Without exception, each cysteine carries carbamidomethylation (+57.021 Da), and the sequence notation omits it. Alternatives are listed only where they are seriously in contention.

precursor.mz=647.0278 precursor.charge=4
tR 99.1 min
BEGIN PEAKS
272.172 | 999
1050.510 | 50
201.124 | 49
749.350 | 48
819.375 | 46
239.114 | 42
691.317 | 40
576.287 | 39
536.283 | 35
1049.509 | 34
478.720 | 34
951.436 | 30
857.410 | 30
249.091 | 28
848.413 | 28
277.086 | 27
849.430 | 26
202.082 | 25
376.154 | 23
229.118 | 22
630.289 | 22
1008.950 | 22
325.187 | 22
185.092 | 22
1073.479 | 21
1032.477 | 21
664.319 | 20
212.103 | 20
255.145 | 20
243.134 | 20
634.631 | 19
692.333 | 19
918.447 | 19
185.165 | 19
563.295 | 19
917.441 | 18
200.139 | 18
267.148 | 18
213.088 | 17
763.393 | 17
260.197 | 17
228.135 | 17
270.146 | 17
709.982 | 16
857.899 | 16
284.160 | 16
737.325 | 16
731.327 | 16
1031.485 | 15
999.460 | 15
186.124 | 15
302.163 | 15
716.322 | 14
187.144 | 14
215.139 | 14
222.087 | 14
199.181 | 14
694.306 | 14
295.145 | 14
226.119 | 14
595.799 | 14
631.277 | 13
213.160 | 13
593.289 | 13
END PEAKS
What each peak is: 576.287 y4 | 691.317 y5 | 819.375 y6 | 478.720 y7++ | 694.306 y16+++ | 737.325 y17+++ | 277.086 b2 | 376.154 b3 | 213.088 b2-CH4SO | 249.091 a2
Candidate: M(+15.99)EVEDGMM(+15.99)EFREIHQDTWNR
ID confidence: 45%
Alternative assignments: M(+15.99)EVEDGM(+15.99)MEFREIHQDTWNR, 45%
The fragments leave the site open.
From protein: Nematode cuticle collagen N-terminal domain-containing protein (col-140, Q19813)
Location: 35-54
Precursor neutral mass: 2584.082 Da

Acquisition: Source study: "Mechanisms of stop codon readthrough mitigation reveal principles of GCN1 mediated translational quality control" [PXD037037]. Species in the dataset: Caenorhabditis elegans and Homo sapiens. Digestion of the proteins employed trypsin. Which instrument and fragmentation? Q Exactive HF and HCD.